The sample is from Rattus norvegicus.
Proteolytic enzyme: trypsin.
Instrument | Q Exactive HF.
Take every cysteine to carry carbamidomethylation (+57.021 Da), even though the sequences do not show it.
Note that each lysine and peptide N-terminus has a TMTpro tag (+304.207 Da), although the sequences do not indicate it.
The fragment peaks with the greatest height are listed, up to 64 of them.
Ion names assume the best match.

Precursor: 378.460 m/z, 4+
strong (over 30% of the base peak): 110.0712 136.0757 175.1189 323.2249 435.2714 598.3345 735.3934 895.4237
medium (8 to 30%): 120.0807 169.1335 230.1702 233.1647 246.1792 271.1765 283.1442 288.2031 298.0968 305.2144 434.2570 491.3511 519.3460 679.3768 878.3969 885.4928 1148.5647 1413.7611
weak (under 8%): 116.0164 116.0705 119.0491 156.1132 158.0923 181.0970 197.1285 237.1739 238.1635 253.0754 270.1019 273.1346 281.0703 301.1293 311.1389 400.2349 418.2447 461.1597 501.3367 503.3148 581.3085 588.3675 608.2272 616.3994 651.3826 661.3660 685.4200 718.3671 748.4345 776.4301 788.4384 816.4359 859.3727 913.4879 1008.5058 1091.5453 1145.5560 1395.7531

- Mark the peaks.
  110.0712 = imm(H), 598.3345 = y4, 735.3934 = y5, 895.4237 = y6, 435.2714 = y3, 136.0757 = imm(Y), 175.1189 = y1, 885.4928 = a5, 288.2031 = y2, 120.0807 = imm(F), 298.0968 = int(CH), 271.1765 = y2-NH3, 878.3969 = y6-NH3, 283.1442 = int(YF-CO), 305.2144 = whole tag, 301.1293 = int(HY), 461.1597 = int(CHY), 270.1019 = int(CH-CO), 273.1346 = int(HY-CO), 311.1389 = int(YF), 158.0923 = y1-NH3, 776.4301 = b4, 1008.5058 = y7, 1091.5453 = y8-H2O, 503.3148 = b2, 418.2447 = y3-NH3, 748.4345 = a4, 913.4879 = b5, 581.3085 = y4-NH3, 718.3671 = y5-NH3, 616.3994 = b3, 608.2272 = int(CHYF)

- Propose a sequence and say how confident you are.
  PTICHYFIR
Match probability: 99%